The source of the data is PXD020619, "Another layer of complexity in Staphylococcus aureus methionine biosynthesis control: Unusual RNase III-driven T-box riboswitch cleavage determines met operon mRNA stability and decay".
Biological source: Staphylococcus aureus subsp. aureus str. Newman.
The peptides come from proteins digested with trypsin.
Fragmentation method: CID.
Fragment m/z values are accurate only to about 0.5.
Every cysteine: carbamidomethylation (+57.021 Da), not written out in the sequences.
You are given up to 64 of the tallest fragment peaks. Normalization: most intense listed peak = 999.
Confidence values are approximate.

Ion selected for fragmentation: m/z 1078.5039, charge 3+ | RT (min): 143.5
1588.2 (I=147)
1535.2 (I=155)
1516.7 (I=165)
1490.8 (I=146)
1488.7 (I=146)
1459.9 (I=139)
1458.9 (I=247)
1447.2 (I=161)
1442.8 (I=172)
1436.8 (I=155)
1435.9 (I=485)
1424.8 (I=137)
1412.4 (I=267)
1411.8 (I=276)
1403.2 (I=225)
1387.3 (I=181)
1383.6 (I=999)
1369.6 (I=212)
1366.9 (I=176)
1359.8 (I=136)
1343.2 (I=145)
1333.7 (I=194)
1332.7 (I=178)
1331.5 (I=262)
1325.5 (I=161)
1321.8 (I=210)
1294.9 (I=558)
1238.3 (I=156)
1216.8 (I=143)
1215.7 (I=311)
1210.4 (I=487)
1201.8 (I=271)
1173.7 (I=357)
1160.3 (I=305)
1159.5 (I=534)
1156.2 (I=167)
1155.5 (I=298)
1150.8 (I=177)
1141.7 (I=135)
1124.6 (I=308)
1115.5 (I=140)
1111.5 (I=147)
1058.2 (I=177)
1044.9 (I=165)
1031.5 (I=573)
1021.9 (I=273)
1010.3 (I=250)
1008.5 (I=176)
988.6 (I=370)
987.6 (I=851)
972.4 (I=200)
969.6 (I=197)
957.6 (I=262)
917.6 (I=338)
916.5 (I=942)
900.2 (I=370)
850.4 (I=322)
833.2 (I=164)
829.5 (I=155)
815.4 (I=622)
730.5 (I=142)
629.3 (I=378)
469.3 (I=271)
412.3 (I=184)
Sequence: VTDADFDSK[Label:13C(6)15N(2)]VESGVQLVDFWATWCGPCK[Label:13C(6)15N(2)]
Confidence in the match: 99%
Next best: none found
Molecular formula: C131[13C]12H209N31[15N]4O46S2
Monoisotopic mass: 3232.4816 Da
Mass error: +2.5 ppm
Explained intensity: 57%
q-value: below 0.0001
Protein: Thioredoxin (trxA, P0A0K6)
Neutral mass: 3232.490 Da
Matched peaks:
- b24 2+, 1383.6
- y7, 916.5
- y8 or b9, 987.6
- y6, 815.4
- b19 2+, 1031.5
- b21 2+, 1159.5
- b22 2+, 1210.4
- y11, 1435.9
- y5, 629.3
- b17 2+, 900.2
- y9, 1173.7
- y7 M+1, 917.6
- b16 2+, 850.4
- b11, 1215.7
- b25 2+, 1411.8
- y4, 469.3
- b18 2+ or y16-H2O 2+, 957.6
- y17 2+, 1010.3
- b14, 1458.9
- b9-H2O or y8-H2O, 969.6
- y3, 412.3
- b21-H2O 2+, 1150.8
- y23 2+, 1366.9
- y11 M+1, 1436.8
- b11 M+1, 1216.8
- b13, 1359.8